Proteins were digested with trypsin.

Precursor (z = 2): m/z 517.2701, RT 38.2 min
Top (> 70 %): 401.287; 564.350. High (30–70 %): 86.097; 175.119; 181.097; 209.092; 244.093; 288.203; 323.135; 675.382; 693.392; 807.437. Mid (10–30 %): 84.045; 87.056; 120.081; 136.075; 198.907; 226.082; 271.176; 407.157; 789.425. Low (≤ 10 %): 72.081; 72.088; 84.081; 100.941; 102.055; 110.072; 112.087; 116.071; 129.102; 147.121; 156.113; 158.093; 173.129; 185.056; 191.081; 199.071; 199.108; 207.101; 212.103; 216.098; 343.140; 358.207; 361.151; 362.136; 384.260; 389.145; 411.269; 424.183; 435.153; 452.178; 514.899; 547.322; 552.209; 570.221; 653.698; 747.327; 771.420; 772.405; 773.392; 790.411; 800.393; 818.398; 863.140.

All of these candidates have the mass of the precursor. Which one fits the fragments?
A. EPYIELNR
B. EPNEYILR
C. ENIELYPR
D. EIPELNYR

Answer: B, EPNEYILR.

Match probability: 99%
Interpreted peaks: 175.119 = y1 | 288.203 = y2 | 401.287 = y3 | 564.350 = y4 | 693.392 = y5 | 807.437 = y6 | 158.093 = y1-NH3 | 271.176 = y2-NH3 | 384.260 = y3-NH3 | 547.322 = y4-NH3 | 675.382 = y5-H2O | 789.425 = y6-H2O | 790.411 = y6-NH3 | 209.092 = b2-H2O | 323.135 = b3-H2O | 452.178 = b4-H2O | 102.055 = a1 | 199.108 = a2 | 212.103 = int(PN) | 216.098 = int(NE-CO) | 226.082 = int(NE-H2O) | 244.093 = int(NE) | 389.145 = int(NEY-H2O) | 407.157 = int(NEY) | 84.045 = imm. E-H2O | 86.097 = imm. L/I | 87.056 = imm. N | 112.087 = imm. R-NH3 | 136.075 = imm. Y